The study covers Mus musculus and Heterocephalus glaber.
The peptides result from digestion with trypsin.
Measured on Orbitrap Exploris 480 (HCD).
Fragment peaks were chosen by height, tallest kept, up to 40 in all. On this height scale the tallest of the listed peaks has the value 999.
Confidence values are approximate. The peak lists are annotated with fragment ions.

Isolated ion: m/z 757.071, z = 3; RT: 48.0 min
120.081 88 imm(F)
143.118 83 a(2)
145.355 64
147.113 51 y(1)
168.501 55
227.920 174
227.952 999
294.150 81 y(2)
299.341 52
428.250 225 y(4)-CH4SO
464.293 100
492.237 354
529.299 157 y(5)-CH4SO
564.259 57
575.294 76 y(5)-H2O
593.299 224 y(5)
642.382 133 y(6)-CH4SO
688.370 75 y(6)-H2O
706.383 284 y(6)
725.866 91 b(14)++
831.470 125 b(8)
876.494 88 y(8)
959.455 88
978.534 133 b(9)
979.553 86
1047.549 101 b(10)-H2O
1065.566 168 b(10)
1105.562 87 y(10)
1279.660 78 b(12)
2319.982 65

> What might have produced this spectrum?
GIALHPELFSVDNGLLTPTM[Oxidation]K
Probability correct: 0.99

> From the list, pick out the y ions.
y1, y2, y5, y6, y8 and y10.

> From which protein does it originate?
Long-chain-fatty-acid--CoA ligase (GW7_02717, G5BGG4, Heterocephalus glaber), residues 656 to 676 (shared; other genes: 1).

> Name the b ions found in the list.
b8, b9, b10, b12 and b14.